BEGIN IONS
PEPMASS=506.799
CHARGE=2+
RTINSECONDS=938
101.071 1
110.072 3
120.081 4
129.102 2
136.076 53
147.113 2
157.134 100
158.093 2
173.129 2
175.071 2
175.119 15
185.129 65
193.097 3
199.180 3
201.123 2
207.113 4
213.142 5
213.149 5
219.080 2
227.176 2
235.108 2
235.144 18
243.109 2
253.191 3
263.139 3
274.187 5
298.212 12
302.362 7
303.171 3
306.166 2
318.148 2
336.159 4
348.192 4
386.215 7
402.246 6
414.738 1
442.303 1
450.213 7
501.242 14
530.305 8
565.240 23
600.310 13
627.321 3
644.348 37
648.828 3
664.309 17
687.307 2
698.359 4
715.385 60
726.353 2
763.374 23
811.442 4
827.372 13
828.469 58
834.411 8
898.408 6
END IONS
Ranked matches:
- AILANQQVR | 99%
PTMs: none; Monoisotopic mass: 1011.5825 Da; Share of listed intensity explained: 58%; Backbone bonds with an ion: 7 of 8; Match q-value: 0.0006; Measured neutral mass: 1011.583 Da; Residues whose order the peaks leave open: A1-I2
What each peak is: 101.071 (immonium Q) | 157.134 (a2) | 158.093 (y1-NH3) | 175.119 (y1) | 185.129 (b2) | 199.180 (int. IL-CO) | 227.176 (int. IL) | 243.109 (int. NQ) | 274.187 (y2) | 298.212 (b3) | 402.246 (y3) | 414.738 (y7 2+) | 530.305 (y4) | 627.321 (y5-NH3) | 644.348 (y5) | 698.359 (y6-NH3) | 715.385 (y6) | 811.442 (y7-NH3) | 828.469 (y7)

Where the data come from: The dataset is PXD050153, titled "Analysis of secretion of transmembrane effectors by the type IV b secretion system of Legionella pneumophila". The origin of the sample is Legionella pneumophila. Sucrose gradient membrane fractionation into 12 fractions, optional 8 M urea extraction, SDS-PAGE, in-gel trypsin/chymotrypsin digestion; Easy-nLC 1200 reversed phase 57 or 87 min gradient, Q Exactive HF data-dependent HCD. Digested with trypsin. Fragmentation method: HCD.